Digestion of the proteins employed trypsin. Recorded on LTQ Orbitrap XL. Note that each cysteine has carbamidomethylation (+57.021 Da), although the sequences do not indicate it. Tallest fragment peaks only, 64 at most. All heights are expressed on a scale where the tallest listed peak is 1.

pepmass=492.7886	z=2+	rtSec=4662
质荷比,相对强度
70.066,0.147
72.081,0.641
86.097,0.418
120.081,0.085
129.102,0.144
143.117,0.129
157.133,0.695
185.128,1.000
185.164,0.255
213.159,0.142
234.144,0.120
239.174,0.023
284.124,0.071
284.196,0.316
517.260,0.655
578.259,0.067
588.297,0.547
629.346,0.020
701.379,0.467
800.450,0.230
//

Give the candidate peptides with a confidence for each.
ALVIAPADSK (confidence 99%)

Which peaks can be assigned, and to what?
b2 (185.128), a2 (157.133), y5 (517.260), Imm-V (72.081), y6 (588.297), y7 (701.379), Imm-L/I (86.097), b3 (284.196), int LV-CO (185.164), y8 (800.450), Imm-P (70.066), y1-H2O (129.102), int LV (213.159), y2 (234.144), int PAD (284.124)

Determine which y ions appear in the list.
y2, y5, y6, y7 and y8.